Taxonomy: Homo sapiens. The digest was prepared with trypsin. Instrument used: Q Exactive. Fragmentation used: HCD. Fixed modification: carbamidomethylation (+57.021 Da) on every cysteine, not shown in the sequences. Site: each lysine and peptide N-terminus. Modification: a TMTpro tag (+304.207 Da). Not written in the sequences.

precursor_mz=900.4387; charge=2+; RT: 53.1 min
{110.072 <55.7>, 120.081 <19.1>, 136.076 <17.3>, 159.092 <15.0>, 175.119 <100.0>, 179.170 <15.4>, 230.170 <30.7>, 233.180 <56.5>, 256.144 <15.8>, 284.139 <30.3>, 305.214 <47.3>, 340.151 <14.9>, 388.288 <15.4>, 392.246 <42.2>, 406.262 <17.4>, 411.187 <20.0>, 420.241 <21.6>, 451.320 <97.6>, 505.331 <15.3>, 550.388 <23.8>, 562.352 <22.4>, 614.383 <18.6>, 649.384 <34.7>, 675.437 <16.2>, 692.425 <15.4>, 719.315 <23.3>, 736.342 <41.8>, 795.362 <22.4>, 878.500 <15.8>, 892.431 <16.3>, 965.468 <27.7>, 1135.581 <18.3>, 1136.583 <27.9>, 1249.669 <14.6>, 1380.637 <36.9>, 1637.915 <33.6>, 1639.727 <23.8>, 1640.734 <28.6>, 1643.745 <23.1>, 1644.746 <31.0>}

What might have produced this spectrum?
DTCNIGVPWYDR
Est. probability: 99%

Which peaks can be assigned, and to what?
175.12 -> y1; 736.34 -> y5; 892.43 -> y7; 1380.64 -> y11; 420.24 -> b1; 795.36 -> b4; 965.47 -> b6; 719.32 -> y5-NH3; 392.25 -> a1; 136.08 -> imm Y; 159.09 -> imm W; 305.21 -> intact tag

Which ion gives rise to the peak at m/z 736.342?
m/z 736.342 is assigned as y5, that is, the last 5 residues (PWYDR), charge 1+.